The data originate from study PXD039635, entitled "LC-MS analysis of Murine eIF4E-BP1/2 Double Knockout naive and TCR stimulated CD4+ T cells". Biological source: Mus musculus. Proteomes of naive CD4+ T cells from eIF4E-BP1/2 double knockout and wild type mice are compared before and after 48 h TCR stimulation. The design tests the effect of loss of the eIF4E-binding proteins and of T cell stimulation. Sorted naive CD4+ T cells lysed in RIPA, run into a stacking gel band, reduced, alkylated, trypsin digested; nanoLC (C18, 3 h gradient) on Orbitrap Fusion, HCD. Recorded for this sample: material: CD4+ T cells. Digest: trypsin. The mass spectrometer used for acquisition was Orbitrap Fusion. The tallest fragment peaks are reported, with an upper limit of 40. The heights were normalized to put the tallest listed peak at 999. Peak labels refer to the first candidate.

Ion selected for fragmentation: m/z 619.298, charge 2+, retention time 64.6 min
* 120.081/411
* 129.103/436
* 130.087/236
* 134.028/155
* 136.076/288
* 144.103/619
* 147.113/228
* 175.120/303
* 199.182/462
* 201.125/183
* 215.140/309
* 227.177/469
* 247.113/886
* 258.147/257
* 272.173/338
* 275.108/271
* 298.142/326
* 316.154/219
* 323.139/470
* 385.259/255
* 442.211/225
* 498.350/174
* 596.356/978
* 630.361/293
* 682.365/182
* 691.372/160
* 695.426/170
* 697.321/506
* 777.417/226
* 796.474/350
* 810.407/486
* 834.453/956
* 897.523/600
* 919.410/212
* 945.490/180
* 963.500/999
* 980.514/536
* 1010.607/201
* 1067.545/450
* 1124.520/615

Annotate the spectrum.
* 175.120 = y1
* 630.361 = y5
* 834.453 = y7
* 963.500 = y8
* 1124.520 = y9
* 275.108 = b2
* 945.490 = y8-H2O
* 247.113 = a2
* 120.081 = immonium F

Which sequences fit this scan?
LC(+58.01)EGFNEVLR (prob. 99%)

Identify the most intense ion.
The ion y8 accounts for m/z 963.500: the last 8 residues (EGFNEVLR), charge 1+.